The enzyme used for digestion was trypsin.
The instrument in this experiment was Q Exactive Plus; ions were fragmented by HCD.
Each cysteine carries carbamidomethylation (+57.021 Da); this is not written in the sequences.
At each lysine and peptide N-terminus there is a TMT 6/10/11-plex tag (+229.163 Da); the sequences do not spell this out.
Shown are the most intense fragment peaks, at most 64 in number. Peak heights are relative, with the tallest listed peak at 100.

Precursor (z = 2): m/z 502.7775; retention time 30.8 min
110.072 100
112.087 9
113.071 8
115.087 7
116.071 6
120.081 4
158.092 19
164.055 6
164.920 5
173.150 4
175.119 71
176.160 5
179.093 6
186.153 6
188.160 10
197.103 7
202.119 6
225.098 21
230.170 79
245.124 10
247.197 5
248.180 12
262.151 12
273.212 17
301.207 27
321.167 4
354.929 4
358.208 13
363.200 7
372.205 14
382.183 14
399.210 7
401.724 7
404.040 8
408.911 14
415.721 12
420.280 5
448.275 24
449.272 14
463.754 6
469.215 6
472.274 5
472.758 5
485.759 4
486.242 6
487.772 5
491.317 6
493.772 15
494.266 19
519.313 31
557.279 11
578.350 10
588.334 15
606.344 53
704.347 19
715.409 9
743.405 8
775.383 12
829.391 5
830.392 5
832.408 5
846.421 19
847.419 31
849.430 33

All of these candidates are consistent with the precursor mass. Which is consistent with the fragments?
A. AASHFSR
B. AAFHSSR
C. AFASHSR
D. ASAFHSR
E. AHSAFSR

Answer C: AFASHSR. Looking at matched b and y ions, we get 7 for A, 9 for B, 13 for C, 9 for D and 7 for E.

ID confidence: secure
Annotated peaks: 110.072 (immonium H) | 230.170 (intact tag) | 175.119 (y1) | 606.344 (b4) | 519.313 (b3) | 301.207 (b1) | 448.275 (b2) | 225.098 (SH internal) | 704.347 (y6) | 158.092 (y1-NH3) | 494.266 (prec-NH3²⁺) | 273.212 (a1) | 493.772 (prec-H2O²⁺) | 588.334 (b4-H2O) | 382.183 (y3-NH3) | 372.205 (b5²⁺) | 262.151 (y2) | 415.721 (b6²⁺) | 557.279 (y5) | 578.350 (a4) | 245.124 (y2-NH3) | 112.087 (immonium R-NH3) | 715.409 (a5) | 743.405 (b5) | 197.103 (SH-CO internal) | 399.210 (y3) | 363.200 (b5-H2O²⁺) | 491.317 (a3) | 486.242 (y4) | 469.215 (y4-NH3) | 420.280 (a2) | 120.081 (immonium F)